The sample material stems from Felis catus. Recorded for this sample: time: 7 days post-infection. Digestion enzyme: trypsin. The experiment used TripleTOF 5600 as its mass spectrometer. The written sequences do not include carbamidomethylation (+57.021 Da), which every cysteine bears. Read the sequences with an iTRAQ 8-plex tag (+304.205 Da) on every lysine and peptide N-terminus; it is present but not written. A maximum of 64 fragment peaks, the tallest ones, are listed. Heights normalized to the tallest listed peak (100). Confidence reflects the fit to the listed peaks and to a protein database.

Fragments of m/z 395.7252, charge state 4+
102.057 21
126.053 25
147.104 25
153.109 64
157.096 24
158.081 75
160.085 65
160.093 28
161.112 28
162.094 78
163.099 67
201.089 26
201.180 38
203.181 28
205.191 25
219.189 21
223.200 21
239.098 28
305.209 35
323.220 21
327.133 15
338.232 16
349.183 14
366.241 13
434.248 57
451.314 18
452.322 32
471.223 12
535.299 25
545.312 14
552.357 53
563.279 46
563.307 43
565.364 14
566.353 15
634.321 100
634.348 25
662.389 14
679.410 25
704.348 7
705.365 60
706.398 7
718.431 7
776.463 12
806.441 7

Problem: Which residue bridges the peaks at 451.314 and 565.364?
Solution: The step is 114.050; asparagine (N) has residue mass 114.043 and matches it.

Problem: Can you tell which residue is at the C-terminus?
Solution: It is lysine (K).

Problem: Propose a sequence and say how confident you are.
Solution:
#1 EEAAVPNNK (prob. 99%)

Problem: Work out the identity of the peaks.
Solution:
| m/z | ion |
|---|---|
| 451.314 | y1 |
| 565.364 | y2 |
| 679.410 | y3 |
| 776.463 | y4 |
| 434.248 | b1 |
| 563.307 | b2 |
| 705.365 | b4 |
| 662.389 | y3-NH3 |
| 535.299 | a2 |
| 102.057 | E immonium |

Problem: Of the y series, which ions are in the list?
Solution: y1, y2, y3 and y4.

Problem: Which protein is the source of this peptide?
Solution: L-lactate dehydrogenase (LDHB, A0ABI7YQD8), residues 32 to 40.

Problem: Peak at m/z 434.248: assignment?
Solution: The peak at m/z 434.248 is b1: the first residue (E), charge 1+.

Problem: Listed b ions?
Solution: b1, b2 and b4.